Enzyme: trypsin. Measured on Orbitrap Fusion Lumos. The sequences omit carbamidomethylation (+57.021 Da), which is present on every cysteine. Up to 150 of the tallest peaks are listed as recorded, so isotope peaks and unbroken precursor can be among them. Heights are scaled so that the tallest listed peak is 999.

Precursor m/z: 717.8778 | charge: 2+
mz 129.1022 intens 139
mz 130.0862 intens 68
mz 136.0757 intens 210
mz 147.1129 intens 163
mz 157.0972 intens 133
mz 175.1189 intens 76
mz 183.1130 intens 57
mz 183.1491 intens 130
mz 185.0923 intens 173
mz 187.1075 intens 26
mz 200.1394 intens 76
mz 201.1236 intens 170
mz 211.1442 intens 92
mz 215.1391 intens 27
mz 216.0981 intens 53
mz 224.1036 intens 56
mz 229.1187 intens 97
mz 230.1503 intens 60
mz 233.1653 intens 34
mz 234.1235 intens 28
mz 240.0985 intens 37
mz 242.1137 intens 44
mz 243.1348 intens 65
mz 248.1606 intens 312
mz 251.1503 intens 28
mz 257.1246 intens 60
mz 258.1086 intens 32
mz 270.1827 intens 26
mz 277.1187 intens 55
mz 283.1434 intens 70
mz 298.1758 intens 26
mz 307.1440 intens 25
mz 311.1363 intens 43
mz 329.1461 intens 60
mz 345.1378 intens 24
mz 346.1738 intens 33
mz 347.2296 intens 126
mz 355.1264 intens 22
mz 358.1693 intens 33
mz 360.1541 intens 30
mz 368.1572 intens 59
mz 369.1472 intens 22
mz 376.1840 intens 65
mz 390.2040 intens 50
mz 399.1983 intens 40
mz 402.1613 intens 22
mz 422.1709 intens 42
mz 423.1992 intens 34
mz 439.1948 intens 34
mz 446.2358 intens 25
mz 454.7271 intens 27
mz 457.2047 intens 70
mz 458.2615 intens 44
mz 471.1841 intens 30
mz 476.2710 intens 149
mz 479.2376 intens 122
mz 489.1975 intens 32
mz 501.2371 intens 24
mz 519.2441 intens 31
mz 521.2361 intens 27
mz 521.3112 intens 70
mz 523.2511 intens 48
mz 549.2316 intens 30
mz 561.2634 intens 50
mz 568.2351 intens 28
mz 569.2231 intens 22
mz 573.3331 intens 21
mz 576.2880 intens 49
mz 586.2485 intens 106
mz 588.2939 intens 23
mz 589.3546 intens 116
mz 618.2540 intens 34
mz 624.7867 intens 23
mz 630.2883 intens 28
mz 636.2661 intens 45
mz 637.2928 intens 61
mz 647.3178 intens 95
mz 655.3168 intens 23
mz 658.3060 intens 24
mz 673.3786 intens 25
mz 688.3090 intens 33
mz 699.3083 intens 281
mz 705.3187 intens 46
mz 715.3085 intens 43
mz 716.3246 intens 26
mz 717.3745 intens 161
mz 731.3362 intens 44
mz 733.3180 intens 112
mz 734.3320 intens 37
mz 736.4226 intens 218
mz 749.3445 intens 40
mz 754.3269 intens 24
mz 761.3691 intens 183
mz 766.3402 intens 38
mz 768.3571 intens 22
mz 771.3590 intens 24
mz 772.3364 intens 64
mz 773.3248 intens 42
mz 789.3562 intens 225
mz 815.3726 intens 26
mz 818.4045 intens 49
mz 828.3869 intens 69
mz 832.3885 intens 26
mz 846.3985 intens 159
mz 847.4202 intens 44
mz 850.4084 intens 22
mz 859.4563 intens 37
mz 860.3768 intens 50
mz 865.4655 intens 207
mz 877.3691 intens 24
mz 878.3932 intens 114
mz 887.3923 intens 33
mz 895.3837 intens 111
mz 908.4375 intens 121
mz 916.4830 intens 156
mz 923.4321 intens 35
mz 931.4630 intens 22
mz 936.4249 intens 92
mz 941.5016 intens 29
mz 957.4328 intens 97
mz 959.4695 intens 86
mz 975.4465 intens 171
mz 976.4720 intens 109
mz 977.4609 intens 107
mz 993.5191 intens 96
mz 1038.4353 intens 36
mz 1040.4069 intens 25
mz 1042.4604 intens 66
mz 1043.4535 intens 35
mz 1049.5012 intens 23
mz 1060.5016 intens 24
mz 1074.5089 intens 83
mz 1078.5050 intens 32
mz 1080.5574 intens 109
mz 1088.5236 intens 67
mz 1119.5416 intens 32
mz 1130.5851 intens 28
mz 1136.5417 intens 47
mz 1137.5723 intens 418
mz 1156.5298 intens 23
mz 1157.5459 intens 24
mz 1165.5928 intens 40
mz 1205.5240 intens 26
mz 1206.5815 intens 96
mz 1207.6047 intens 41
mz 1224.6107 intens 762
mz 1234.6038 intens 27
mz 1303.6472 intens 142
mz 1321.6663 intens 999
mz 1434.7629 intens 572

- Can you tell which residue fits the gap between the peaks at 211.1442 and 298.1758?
  Difference 87.0316, in line with serine (S) (residue mass 87.0320).

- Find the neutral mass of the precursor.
  1433.741 Da, calculated as (m/z − 1.00728) × 2.

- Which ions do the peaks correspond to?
  y1-H2O: 129.10
y1-NH3: 130.09
y1: 147.11
int(PS-CO): 157.10
int(VT-H2O): 183.11
a2: 183.15
int(PS): 185.09
int(VT): 201.12
b2: 211.14
int(LE-CO): 215.14
int(SQ): 216.10
int(PSG-H2O): 224.10
int(EV): 229.12
y2-H2O: 230.15
int(QE-H2O): 240.10
int(PSG): 242.11
int(LE): 243.13
y2: 248.16
int(QE): 258.11
a3: 270.18
int(EF): 277.12
b3: 298.18
int(PSGS): 329.15
int(SQE): 345.14
y3: 347.23
int(SGSQ): 360.15
int(EFL): 390.20
int(GSQE): 402.16
int(PSGSQ): 457.20
y4-H2O: 458.26
y4: 476.27
int(EFLE): 519.24
int(PSGSQE): 586.25
y5: 589.35
y6: 736.42
a8: 818.40
b8-H2O: 828.39
b8: 846.40
y7: 865.47
y8: 993.52
y9: 1080.56
b10: 1088.52
y10: 1137.57
y11: 1224.61
y12-H2O: 1303.65
y12: 1321.67

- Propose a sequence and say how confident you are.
  1. IPSGSQEFLEVTK: 99%
Another precursor seems to contribute: LHGGNPANFLDVGGGATAQQVK/3 at m/z 717.70, with b2 251.15, b5 479.24, y5 573.33, b6 576.29, b8 761.37, y9 859.46, b9 908.44, y10 916.48, y12 1130.59, b11 1136.54